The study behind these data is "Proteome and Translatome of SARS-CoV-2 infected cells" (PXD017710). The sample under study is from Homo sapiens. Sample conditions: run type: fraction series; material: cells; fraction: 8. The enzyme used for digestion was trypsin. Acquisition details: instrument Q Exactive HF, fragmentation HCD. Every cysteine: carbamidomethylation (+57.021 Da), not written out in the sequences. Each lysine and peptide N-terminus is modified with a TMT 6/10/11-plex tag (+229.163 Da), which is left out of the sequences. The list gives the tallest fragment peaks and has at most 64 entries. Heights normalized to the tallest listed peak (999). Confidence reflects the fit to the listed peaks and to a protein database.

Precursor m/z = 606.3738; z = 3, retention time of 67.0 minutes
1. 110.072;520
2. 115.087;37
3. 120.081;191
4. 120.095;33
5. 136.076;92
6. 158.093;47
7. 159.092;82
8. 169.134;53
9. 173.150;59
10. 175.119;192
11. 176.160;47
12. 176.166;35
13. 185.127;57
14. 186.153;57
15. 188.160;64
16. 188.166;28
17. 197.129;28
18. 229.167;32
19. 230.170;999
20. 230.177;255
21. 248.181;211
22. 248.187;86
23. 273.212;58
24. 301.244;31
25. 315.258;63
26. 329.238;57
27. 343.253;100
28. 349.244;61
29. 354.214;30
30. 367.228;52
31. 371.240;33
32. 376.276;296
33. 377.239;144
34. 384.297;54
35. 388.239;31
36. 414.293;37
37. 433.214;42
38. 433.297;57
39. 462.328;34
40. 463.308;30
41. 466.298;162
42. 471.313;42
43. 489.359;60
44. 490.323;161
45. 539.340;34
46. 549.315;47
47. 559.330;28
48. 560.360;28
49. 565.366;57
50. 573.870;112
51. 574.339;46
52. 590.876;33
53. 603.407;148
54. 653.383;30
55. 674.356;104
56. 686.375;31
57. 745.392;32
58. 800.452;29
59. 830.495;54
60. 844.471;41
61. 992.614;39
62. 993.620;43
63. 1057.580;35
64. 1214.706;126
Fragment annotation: 175.119 is y1 +R, 371.240 is y3 +PV, 559.330 is y8^2, 1214.706 is y9 +P, 377.239 is b1 +F, 490.323 is b2 +L, 603.407 is b3 +L, 158.093 is y1-NH3, 354.214 is y3-NH3, 349.244 is a1, 462.328 is a2, 844.471 is internal-PSQSSK, 120.081 is F immonium, 230.170 is tag ion
Hits:
* FLLPSQSSKPVR - very strong, 99%
Precursor mass error: +1.1 ppm
Share of listed intensity explained: 38%
Bond coverage: 6 of 11
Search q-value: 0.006
From protein: Pleckstrin homology domain-containing family F member 2 (PLEKHF2, Q9H8W4)
Residues: 191-202
Organism: Homo sapiens
Stretches of unproven order: S5-K9, P10-V11